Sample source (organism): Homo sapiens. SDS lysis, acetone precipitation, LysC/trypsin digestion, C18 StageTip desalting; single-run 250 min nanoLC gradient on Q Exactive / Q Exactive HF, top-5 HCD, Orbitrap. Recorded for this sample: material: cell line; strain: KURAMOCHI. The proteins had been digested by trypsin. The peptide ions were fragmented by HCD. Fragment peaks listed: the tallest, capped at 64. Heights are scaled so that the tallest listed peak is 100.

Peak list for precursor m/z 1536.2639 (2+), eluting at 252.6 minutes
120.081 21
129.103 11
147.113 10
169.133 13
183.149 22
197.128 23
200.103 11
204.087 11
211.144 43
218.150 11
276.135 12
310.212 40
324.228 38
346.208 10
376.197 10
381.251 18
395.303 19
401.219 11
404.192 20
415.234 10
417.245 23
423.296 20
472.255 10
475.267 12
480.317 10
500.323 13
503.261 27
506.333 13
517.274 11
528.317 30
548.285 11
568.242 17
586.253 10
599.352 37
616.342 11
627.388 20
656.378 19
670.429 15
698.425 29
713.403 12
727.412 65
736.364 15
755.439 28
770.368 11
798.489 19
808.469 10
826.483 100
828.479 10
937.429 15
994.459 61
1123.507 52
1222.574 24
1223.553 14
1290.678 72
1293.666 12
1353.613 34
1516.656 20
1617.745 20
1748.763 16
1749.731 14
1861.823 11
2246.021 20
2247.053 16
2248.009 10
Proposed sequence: VPLIGFAGAPWTLMTYMVEGGGSSTMAQAK, 0.99
Modified residues: none; Molecular formula: C138H215N33O40S3; Calculated mass: 3070.4966 Da; Error: +5.4 ppm; Explained intensity: 65%; From protein: Uroporphyrinogen decarboxylase (UROD, P06132); Organism: Homo sapiens; Residues the ladder does not order: V1-P2, P10-L13, M14-Y16, G21-S23, S24-T25
Explained peaks: 120.081 [F immonium], 129.103 [y1-H2O], 147.113 [y1], 169.133 [a2], 183.149 [internal-PL-CO], 197.128 [b2], 200.103 [internal-AQ], 211.144 [internal-PL], 218.150 [y2], 276.135 [internal-GFA], 310.212 [b3], 324.228 [internal-PLI], 346.208 [y3], 381.251 [internal-PLIG], 395.303 [a4], 401.219 [internal-WTL], 417.245 [y4], 423.296 [b4], 480.317 [b5], 528.317 [internal-PLIGF], 548.285 [y5], 599.352 [internal-PLIGFA], 627.388 [b6], 670.429 [a7], 698.425 [b7], 736.364 [y7], 755.439 [b8], 798.489 [a9], 808.469 [b9-H2O], 826.483 [b9], 937.429 [y10], 994.459 [y11], 1123.507 [y12], 1222.574 [y13], 1353.613 [y14], 1748.763 [y17], 2246.021 [y21]